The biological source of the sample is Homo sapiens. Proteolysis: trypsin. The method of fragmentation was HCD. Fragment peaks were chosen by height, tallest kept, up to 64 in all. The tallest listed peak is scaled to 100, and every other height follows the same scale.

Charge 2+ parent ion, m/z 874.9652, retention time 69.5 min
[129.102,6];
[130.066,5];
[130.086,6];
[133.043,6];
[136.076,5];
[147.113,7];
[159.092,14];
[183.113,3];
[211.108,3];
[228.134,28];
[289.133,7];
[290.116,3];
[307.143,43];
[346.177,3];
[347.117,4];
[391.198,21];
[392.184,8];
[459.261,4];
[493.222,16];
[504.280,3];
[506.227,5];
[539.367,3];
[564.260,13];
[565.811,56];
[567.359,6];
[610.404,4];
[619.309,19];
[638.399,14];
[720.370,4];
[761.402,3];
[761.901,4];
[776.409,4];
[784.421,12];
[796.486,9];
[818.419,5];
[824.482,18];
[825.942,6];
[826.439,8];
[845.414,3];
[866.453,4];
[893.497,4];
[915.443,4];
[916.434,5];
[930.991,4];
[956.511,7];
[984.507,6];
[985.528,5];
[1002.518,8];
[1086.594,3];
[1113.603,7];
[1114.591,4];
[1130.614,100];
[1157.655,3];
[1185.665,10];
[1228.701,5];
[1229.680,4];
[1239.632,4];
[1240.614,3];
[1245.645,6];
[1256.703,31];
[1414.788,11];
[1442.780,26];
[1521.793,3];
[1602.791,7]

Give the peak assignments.
147.113 (y1 +K), 307.143 (y2 +C[+57.0215]), 493.222 (y3 +W), 564.260 (y4 +A), 1130.614 (y9), 565.811 (y9^2), 1245.645 (y10 +D), 1521.793 (y12 +YL), 761.402 (y12^2), 818.419 (y13^2 +N), 228.134 (b2 +LN), 391.198 (b3 +Y), 504.280 (b4 +L), 619.309 (b5 +D), 1086.594 (b9), 1185.665 (b10 +V), 1256.703 (b11 +A), 1442.780 (b12 +W), 129.102 (y1-H2O), 130.086 (y1-NH3), 289.133 (y2-H2O), 290.116 (y2-NH3), 211.108 (b2-NH3), 1228.701 (a11), 1414.788 (a12), 866.453 (precursor-NH3^2), 347.117 (int WC[+57.0215]), 392.184 (int YLD), 506.227 (int NYLD), 567.359 (int PRITV), 638.399 (int PRITVA), 133.043 (imm(C(cam))), 136.076 (imm(Y)), 159.092 (imm(W)), 761.901 (y12^2 M+1)

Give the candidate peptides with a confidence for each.
LNYLDPRITVAWC[+57.0215]K
Reliability: 0.99

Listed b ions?
b2, b3, b4, b5, b9, b10, b11 and b12.

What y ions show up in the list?
y1, y2, y3, y4, y9, y10, y12 and y13.

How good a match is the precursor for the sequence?
Referenced to the computed m/z of 874.9613, the error is +4.5 ppm.

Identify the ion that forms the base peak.
The identity of the m/z 1130.614 peak is y9: the last 9 residues (PRITVAWCK), charge 1+.